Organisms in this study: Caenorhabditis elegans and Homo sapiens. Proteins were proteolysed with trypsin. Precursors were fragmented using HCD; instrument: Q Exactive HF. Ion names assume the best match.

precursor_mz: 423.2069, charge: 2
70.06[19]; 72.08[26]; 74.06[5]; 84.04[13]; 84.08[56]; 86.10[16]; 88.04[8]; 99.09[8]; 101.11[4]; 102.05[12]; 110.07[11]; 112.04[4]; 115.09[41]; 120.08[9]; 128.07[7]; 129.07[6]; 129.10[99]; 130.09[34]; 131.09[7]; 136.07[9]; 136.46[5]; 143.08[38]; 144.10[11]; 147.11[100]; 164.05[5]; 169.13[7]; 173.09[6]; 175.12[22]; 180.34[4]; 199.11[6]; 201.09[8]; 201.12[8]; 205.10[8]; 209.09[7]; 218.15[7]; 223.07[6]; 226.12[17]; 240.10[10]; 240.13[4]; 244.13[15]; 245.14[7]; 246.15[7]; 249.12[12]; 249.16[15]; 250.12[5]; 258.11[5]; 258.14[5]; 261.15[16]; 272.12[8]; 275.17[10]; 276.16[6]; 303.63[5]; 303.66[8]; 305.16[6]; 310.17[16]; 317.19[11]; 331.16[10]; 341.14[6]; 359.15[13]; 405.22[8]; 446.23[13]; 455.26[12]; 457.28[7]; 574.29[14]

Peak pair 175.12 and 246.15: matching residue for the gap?
Between the peaks lies a gap of 71.03, matching alanine (A), for which the residue mass is 71.04.

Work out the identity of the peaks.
[(175.12, "y1"), (246.15, "y2"), (317.19, "y3"), (446.23, "y4"), (574.29, "y5"), (143.08, "b2"), (272.12, "b3"), (115.09, "a2"), (244.13, "a3"), (84.04, "imm. E-H2O"), (102.05, "imm. E")]

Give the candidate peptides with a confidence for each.
AAEQEAAR (very strong)

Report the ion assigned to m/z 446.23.
Ion: y4. m/z: 446.23. Corresponds to the last 4 residues (EAAR), charge 1+.

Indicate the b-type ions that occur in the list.
b2 and b3.